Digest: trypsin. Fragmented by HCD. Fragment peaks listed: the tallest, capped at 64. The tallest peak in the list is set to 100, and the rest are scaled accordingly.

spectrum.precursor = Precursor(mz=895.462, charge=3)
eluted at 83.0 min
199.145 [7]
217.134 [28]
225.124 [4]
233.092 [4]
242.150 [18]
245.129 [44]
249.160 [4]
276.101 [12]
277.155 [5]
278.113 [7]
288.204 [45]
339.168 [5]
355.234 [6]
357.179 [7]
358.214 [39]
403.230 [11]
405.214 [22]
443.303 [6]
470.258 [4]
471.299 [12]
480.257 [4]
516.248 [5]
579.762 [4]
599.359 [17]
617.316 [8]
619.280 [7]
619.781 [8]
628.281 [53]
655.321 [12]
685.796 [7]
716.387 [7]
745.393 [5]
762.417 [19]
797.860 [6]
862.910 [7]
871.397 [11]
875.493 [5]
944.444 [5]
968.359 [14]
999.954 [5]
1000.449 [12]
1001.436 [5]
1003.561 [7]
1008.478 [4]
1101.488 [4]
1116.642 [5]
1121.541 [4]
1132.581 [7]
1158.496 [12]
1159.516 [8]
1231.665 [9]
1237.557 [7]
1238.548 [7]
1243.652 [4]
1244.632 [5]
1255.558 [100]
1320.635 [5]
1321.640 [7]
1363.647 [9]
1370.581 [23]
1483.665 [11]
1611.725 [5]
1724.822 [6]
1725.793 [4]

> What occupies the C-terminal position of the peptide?
Residue: arginine (R).

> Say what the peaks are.
288.204: y2, 403.230: y3, 655.321: y5, 871.397: y7, 1000.449: y8, 1101.488: y9, 1158.496: y10, 579.762: y10²⁺, 1255.558: y11, 628.281: y11²⁺, 1370.581: y12, 685.796: y12²⁺, 1483.665: y13, 1611.725: y14, 1724.822: y15, 862.910: y15²⁺, 944.444: y16²⁺, 1008.478: y17²⁺, 1121.541: y19²⁺, 199.145: b2, 1237.557: y11-H2O, 1238.548: y11-NH3, 619.280: y11-H2O²⁺, 797.860: y14-NH3²⁺, 999.954: y17-NH3²⁺, 1132.581: b20-H2O²⁺, 217.134: internal PF-CO, 242.150: internal LQ, 245.129: internal PF, 249.160: internal YL-CO, 277.155: internal YL, 355.234: internal LLQ, 357.179: internal QID, 358.214: internal PFL, 405.214: internal LQY, 470.258: internal LQID, 471.299: internal PFLL, 599.359: internal PFLLQ, 762.417: internal PFLLQY, 619.781: y11-H2O²⁺ 13C

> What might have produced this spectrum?
VVPFLLQYLQIDPGTESEHDDLR [99%]

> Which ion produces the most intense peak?
m/z 1255.558 is identified as y11, representing the last 11 residues (PGTESEHDDLR), charge 1+.